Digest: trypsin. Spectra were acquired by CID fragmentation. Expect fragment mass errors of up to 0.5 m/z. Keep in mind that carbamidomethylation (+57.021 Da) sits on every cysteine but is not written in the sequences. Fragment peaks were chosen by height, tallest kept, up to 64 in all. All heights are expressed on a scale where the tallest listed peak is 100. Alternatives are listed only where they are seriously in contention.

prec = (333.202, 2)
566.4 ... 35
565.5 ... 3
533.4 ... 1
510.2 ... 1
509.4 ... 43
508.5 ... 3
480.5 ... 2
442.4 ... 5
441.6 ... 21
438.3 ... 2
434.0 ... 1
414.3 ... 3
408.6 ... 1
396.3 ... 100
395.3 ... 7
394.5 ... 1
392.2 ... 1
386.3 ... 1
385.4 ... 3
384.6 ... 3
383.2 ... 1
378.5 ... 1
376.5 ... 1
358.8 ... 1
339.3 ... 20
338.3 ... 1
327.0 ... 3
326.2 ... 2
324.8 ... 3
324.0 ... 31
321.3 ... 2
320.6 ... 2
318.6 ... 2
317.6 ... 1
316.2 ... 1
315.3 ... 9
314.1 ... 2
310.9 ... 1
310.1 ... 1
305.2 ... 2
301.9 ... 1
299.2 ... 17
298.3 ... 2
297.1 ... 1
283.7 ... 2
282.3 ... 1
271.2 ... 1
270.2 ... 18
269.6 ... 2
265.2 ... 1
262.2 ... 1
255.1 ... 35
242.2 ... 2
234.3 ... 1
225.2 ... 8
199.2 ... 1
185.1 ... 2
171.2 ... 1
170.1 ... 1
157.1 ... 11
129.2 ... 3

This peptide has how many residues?
It has 7 residues.

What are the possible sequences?
1. VGIGPGR(+10), probability 99%

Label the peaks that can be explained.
{"a2": 129.2, "b2": 157.1, "y1": 185.1, "y2-17": 225.2, "y5(2+)": 255.1, "b3": 270.2, "a4": 299.2, "prec-18(2+)": 324.0, "y3": 339.3, "y4": 396.3, "y5": 509.4, "y6": 566.4}